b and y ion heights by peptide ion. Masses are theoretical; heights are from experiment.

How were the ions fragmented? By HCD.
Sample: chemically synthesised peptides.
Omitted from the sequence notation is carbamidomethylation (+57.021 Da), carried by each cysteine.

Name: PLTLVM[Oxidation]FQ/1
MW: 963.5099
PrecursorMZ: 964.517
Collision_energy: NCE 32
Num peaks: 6
211.144 28 b2
294.145 36 y2
312.192 100 b3
425.276 51 b4
441.180 40 y3
524.344 38 b5

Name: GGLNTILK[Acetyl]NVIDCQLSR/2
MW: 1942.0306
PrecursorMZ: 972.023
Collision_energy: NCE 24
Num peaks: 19
175.119 6 y1
262.151 24 y2
375.235 7 y3
443.225 8 b5
503.294 6 y4
556.309 23 b6
663.324 27 y5
669.393 17 b7
778.351 63 y6
839.499 26 b8
891.435 62 y7
953.541 5 b9
990.504 29 y8
1052.610 27 b10
1104.547 94 y9
1165.694 6 b11
1274.652 70 y10
1387.736 100 y11
1500.820 20 y12

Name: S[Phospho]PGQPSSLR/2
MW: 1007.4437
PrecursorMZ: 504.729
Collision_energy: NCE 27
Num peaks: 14
175.119 7 y1
231.637 2 y4 2+
265.058 6 b2
280.164 3 y5 2+
288.203 5 y2
322.080 4 b3
344.193 22 y6 2+
375.235 5 y3
421.230 11 y8 2+
450.138 10 b4
462.267 8 y4
559.320 100 y5
687.378 83 y6
744.400 9 y7

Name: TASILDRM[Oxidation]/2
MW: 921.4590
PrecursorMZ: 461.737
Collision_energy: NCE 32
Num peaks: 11
166.053 100 y1
173.092 77 b2
260.124 17 b3
275.636 4 y4 2+
322.154 15 y2
437.181 26 y3
550.265 94 y4
663.349 22 y5
750.381 93 y6
757.420 13 b7
821.419 12 y7

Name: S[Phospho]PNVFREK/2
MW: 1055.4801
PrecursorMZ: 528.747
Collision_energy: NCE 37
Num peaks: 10
147.113 25 y1
265.058 6 b2
276.155 3 y2
396.722 5 y6 2+
432.257 8 y3
445.248 15 y7 2+
579.325 61 y4
678.393 100 y5
792.436 44 y6
889.489 8 y7

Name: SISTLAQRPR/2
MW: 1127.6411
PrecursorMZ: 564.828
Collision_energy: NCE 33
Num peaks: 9
175.119 57 y1
201.123 100 b2
272.172 57 y2
464.770 86 y8 2+
556.331 71 y4
627.369 43 y5
841.500 14 y7
857.484 29 b8
928.532 57 y8

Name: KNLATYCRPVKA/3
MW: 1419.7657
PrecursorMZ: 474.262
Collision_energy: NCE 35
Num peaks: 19
218.150 100 y2
243.145 33 b2
356.229 27 b3
414.271 13 y4
427.266 20 b4
447.237 20 y7 2+
497.761 53 y8 2+
504.258 27 b8 2+
528.314 20 b5
533.279 60 y9 2+
552.785 13 b9 2+
570.372 13 y5
589.821 40 y10 2+
602.319 47 b10 2+
646.843 47 y11 2+
666.366 7 b11 2+
730.403 33 y6
893.466 27 y7
994.514 27 y8

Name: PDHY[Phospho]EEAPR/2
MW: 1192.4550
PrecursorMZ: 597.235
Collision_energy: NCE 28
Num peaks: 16
175.119 4 y1
213.087 5 b2
272.172 15 y2
343.209 14 y3
350.146 10 b3
472.251 8 y4
491.195 100 y7 2+
548.708 38 y8 2+
593.176 5 b4
601.294 11 y5
722.218 5 b5
844.324 29 y6
851.261 9 b6
922.298 13 b7
981.383 14 y7
1096.410 7 y8